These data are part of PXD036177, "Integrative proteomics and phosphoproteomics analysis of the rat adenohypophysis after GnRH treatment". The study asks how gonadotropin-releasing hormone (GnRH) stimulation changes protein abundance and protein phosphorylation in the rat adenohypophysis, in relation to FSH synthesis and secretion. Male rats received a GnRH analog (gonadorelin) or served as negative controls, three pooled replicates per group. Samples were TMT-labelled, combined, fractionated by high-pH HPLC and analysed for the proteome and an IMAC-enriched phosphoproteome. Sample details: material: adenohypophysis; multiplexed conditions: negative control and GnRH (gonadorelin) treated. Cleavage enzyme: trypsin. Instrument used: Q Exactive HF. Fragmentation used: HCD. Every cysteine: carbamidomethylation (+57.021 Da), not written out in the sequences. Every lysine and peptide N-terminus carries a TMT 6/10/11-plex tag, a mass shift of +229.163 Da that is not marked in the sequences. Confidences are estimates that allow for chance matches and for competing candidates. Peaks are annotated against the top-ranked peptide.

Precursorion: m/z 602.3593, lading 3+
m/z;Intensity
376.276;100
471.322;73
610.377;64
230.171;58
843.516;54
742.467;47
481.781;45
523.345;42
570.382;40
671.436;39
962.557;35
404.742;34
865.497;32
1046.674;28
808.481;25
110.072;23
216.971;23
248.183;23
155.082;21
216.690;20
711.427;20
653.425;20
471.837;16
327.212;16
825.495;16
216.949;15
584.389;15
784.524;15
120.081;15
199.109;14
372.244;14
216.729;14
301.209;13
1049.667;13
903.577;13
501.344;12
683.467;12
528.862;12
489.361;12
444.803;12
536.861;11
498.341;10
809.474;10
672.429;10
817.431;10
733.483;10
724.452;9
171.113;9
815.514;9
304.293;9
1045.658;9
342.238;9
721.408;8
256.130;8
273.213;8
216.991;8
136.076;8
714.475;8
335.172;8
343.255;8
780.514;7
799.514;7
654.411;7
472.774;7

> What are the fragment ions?
y1 +K at 376.28, y2 +F at 523.35, y3 +S at 610.38, y4 +T at 711.43, y5 +P at 808.48, y5++ at 404.74, y6 +G at 865.50, y7 +P at 962.56, y7++ at 481.78, b1 +L at 343.26, b4 +GAV at 570.38, b5 +T at 671.44, b6 +A at 742.47, b7 +T at 843.52, y7-H2O++ at 472.77, b5-H2O at 653.43, b6-H2O at 724.45, a6 at 714.48, int. PG at 155.08, int. AV at 171.11, int. TP at 199.11, int. TPG at 256.13, imm F at 120.08, cleaved tag at 230.17

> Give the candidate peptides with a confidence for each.
LGAVTATPGPTSFK
Probability: 99%

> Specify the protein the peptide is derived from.
Zinc finger protein 512 (Zfp512, A0A8I6A0X6), residues 5 to 18.

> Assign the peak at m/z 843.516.
The signal at m/z 843.516 is annotated b7: the first 7 residues (LGAVTAT), charge 1+.

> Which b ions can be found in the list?
b1, b4, b5, b6 and b7.

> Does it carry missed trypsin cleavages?
Count: 0.